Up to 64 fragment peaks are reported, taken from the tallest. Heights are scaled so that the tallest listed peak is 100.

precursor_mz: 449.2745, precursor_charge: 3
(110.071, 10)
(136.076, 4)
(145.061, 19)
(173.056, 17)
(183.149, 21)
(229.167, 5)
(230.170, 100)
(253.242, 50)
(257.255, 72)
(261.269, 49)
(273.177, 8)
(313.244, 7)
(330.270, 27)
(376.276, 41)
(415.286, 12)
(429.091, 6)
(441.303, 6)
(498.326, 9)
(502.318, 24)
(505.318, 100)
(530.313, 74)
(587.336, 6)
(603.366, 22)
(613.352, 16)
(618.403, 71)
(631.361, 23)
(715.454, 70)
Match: DGK[TMT6plex]TPIEK[TMT6plex] (confidence 99%)
Mods: a TMT 6/10/11-plex tag on K3 and a TMT 6/10/11-plex tag on K8 | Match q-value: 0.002 | Observed mass: 1344.802 Da | Order taken from the database: D1-G2
Fragment annotation:
cleaved tag: 230.170
y2: 505.318
b3: 530.313
y3: 618.403
y4: 715.454
y1: 376.276
a3: 502.318
b4: 631.361
a4: 603.366
a2: 145.061
b2: 173.056
b4-H2O: 613.352
internal GK[TMT6plex]: 415.286

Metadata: In terms of species, the sample is from Mytilus galloprovincialis. Experimental condition: run type: fraction series; material: gills; mixed conditions: control, solvent control (acetone) and TDCPP 10 µg/L at 7 and 28 days; extract: high pH reversed-phase peptide fraction; fraction: fraction 3. The peptides result from digestion with trypsin. The mass spectrometer was LTQ Orbitrap Elite.